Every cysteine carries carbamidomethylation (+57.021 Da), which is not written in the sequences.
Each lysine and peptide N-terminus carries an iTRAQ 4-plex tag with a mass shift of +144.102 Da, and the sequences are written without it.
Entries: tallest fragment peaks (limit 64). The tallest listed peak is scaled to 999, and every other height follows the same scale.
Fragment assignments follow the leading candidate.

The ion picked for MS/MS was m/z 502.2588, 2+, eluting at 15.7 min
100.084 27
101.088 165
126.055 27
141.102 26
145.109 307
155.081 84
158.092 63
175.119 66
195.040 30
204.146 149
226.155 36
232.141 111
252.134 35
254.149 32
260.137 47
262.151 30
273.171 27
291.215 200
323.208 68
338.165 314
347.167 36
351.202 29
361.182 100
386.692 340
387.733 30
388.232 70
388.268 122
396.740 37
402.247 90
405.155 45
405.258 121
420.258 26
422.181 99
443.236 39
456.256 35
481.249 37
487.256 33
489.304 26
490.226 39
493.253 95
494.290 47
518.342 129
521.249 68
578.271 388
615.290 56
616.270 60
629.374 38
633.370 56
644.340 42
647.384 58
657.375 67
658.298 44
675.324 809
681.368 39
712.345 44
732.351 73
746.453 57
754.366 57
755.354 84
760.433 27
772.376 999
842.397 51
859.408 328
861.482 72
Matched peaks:
m/z 175.119: y1 +R
m/z 262.151: y2 +S
m/z 422.181: y3 +C
m/z 521.249: y4 +V
m/z 578.271: y5 +G
m/z 675.324: y6 +P
m/z 338.165: y6²⁺
m/z 772.376: y7 +P
m/z 386.692: y7²⁺
m/z 232.141: b1 +S
m/z 158.092: y1-NH3
m/z 405.155: y3-NH3
m/z 658.298: y6-NH3
m/z 754.366: y7-H2O
m/z 755.354: y7-NH3
m/z 204.146: a1
m/z 493.253: precursor-H2O²⁺
m/z 155.081: int. PG
m/z 252.134: int. PPG
m/z 254.149: int. PGV
m/z 351.202: int. PPGV
m/z 145.109: intact tag
What it could be:
1. SPPGVCSR (0.99)
Mods: only the fixed ones
Theoretical neutral mass: 1002.5038 Da
Precursor mass error: -0.8 ppm
Share of listed intensity explained: 61%
Bond coverage: 7 of 7
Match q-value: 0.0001
Taxon: Homo sapiens
Order not shown by the fragments: none

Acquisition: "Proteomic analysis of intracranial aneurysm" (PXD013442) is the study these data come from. organism=Homo sapiens. The sample: material: brain vessel tissue; groups in itraq mix: control and three intracranial aneurysm subgroups (pooled). The protein sample was treated with trypsin for digestion. MS instrument: LTQ Orbitrap | fragmentation: HCD.